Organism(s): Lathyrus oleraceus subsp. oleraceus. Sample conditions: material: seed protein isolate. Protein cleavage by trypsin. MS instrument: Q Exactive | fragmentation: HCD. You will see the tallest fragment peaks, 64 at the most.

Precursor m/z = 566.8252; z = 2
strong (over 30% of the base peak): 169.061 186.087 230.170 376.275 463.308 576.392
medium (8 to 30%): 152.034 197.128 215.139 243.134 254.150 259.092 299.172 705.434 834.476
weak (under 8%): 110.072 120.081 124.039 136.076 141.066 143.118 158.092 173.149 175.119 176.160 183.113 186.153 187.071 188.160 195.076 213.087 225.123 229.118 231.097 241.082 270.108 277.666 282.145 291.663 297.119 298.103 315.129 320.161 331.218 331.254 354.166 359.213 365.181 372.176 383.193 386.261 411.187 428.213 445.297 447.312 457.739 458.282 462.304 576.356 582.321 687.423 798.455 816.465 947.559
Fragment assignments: y1 +K[TMT6plex] (376.275), y2 +S (463.308), y3 +L (576.392), y4 +E (705.434), y5 +E (834.476), y6 +I (947.559), b2 +GQ (186.087), b3 +I (299.172), b4 +E (428.213), y2-18 (445.297), y4-18 (687.423), y5-18 (816.465), b2-17 (169.061), b3-17 (282.145), b4-17 (411.187), a2 (158.092), internal-IE-28 (215.139), internal-IE-18 (225.123), internal-EE-28 (231.097), internal-EE-18 (241.082), internal-IE (243.134), internal-EE (259.092), internal-IEE-18 (354.166), internal-IEE (372.176), tag ion (230.170)
Sequence: GQIEELSK[TMT6plex], 0.99
Molecular formula: C46[13C]4H86N11[15N]O17 | Theoretical neutral mass: 1131.6338 Da | Neutral mass: 1131.636 Da | Residues whose order the peaks leave open: G1-Q2